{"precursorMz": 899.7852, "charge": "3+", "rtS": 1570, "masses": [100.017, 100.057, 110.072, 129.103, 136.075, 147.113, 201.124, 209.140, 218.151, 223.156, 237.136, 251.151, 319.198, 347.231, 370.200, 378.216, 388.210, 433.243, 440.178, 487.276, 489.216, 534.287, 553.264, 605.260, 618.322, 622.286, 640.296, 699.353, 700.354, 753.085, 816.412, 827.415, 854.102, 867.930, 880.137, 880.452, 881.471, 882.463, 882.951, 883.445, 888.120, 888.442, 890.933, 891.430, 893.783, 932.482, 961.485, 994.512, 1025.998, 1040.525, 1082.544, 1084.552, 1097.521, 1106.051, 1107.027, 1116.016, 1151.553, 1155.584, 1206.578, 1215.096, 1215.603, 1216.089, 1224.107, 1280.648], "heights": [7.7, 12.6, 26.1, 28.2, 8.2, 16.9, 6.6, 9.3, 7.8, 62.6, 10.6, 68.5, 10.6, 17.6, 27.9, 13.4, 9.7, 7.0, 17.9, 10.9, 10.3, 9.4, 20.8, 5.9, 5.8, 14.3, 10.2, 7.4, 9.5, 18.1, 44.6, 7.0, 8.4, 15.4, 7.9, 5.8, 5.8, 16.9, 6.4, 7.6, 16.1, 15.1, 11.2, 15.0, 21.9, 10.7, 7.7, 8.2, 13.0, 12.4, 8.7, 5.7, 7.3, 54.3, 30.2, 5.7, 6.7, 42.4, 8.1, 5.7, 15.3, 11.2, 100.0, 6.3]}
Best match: HIHVMTDVTNGGLRGDAFEITNTAK [99%]
Modifications: none
Precursor error: -0.1 ppm
Protein: Hydrogenase expression/formation protein related (MMP0291, Q6M0H9)
Protein positions: 292-316
Species: Methanococcus maripaludis
Observed mass: 2696.334 Da
Order not fixed by the main ion series: T6-D7, T9-D16, A17-F18
Identified fragments: y_1 = 147.11, y_2 = 218.15, y_3 = 319.20, y_4 = 433.24, y_5 = 534.29, y_9 = 994.51, y_17^2 = 882.95, y_18^2 = 932.48, y_20^2 = 1040.53, y_21^2 = 1106.05, y_22^2 = 1155.58, y_23^2 = 1224.11, y_23^3 = 816.41, y_24^2 = 1280.65, y_24^3 = 854.10, b_2 = 251.15, b_3 = 388.21, b_4 = 487.28, b_5 = 618.32, b_18^2 = 961.49, b_19^2 = 1026.00, b_20^2 = 1082.54, y_1-H2O = 129.10, y_2-NH3 = 201.12, y_21-NH3^2 = 1097.52, y_23-H2O^2 = 1215.10, y_23-NH3^2 = 1215.60, b_3-H2O = 370.20, a_2 = 223.16, parent-H2O^3 = 893.78, int HV-CO = 209.14, int HV = 237.14, imm. H = 110.07, y_17^2 isotope = 883.45

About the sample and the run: Organisms in this study: Nitratidesulfovibrio vulgaris str. Hildenborough and Methanococcus maripaludis S2. Enzyme used for proteolysis: trypsin. The spectra come from Orbitrap Exploris 480, and fragmentation was by HCD.